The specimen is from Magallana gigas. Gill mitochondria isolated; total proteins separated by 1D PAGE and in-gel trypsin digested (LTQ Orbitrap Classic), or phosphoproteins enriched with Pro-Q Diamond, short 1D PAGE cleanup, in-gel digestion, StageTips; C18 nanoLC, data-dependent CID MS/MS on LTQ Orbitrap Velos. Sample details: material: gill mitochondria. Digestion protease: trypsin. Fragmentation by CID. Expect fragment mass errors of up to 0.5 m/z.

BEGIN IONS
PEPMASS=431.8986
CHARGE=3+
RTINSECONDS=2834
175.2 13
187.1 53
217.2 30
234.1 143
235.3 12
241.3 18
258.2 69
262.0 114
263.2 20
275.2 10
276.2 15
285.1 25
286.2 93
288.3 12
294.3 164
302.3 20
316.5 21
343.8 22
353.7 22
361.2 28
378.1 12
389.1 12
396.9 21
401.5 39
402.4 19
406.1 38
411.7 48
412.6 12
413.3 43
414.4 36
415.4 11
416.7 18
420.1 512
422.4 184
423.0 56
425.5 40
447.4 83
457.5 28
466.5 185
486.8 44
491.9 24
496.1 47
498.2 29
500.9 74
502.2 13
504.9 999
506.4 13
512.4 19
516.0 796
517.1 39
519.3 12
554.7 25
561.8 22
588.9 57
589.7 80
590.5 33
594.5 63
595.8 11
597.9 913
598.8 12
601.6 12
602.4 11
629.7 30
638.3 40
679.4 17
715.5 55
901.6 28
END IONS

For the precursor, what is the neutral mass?
Using (m/z − 1.00728) × 3, the mass is 1292.674 Da.

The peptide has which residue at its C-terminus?
Lysine (K)

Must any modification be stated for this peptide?
No.

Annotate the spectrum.
y2: 294.3
y6²⁺: 396.9
y7²⁺: 447.4
y8²⁺: 504.9
y9²⁺: 597.9
b2: 286.2
b8²⁺: 500.9
y9-NH3²⁺: 589.7
a2: 258.2

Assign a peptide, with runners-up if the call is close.
VWDTIQKEFK - firm, 99%

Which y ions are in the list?
y2, y6, y7, y8 and y9.

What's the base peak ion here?
The ion observed at m/z 504.9 is y8²⁺. It represents the last 8 residues (DTIQKEFK), charge 2+.